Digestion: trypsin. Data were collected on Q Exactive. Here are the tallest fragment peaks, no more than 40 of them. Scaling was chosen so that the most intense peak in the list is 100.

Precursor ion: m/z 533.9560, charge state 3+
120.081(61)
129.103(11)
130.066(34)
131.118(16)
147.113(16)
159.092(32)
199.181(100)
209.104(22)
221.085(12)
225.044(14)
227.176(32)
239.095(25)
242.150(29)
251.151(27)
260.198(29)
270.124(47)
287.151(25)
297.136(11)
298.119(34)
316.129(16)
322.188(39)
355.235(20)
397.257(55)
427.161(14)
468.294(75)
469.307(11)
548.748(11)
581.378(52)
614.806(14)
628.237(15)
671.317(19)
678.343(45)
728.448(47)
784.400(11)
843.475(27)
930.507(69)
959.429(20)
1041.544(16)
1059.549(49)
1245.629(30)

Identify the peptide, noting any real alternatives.
ILQWESDFLAHLK
Posterior probability: 99%

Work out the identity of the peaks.
  199.18 a2
  468.29 y4
  930.51 y8
  120.08 imm(F)
  397.26 y3
  581.38 y5
  1059.55 y9
  728.45 y6
  678.34 y11-H2O^2
  322.19 int. LAH
  298.12 int. WE-H2O
  159.09 imm(W)
  227.18 b2
  1245.63 y10
  242.15 int. LQ
  260.20 y2
  843.48 y7
  251.15 int. HL
  209.10 int. AH
  355.24 b3
  147.11 y1
  1041.54 y9-H2O
  316.13 int. WE
  614.81 y10-NH3^2
  129.10 y1-H2O

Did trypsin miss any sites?
None were missed.

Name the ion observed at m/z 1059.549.
The peak at m/z 1059.549 is assigned to y9, which represents the last 9 residues (ESDFLAHLK), charge 1+.

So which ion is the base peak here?
At m/z 199.181: a2, corresponding to the first 2 residues (IL), charge 1+, minus CO.